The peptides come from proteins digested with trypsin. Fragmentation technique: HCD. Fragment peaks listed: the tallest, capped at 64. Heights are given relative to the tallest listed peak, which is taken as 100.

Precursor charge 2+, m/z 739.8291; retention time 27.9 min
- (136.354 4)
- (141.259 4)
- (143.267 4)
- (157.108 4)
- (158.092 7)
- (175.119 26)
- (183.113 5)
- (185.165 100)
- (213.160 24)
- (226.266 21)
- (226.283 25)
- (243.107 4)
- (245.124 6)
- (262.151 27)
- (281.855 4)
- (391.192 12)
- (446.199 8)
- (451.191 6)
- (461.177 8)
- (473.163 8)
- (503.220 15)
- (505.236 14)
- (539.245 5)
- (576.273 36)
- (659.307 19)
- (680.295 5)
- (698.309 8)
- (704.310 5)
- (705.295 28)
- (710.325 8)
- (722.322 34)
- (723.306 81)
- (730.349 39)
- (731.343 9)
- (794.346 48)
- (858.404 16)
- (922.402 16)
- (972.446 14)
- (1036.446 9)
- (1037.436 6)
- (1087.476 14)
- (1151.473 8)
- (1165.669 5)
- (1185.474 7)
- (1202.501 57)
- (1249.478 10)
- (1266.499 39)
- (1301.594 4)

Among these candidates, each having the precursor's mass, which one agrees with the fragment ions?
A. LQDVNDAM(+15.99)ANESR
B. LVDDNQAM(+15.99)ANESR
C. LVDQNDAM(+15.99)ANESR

Candidate B, LVDDNQAM(+15.99)ANESR.

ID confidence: very high
Interpreted peaks: {"y1-H2O": 157.108, "y1-NH3": 158.092, "y1": 175.119, "a2": 185.165, "b2": 213.160, "internal NQ": 243.107, "y2-NH3": 245.124, "y2": 262.151, "y3": 391.192, "internal NQAM(+15.99)": 461.177, "internal DDNQ": 473.163, "y4": 505.236, "b5-H2O": 539.245, "y5": 576.273, "y6-CH4SO": 659.307, "y6-H2O": 705.295, "y6": 723.306, "y7-CH4SO": 730.349, "y7": 794.346, "y8-CH4SO": 858.404, "y8": 922.402, "y9-CH4SO": 972.446, "y9": 1036.446, "y10-CH4SO": 1087.476, "y10": 1151.473, "y11-CH4SO": 1202.501, "y11-NH3": 1249.478, "y11": 1266.499}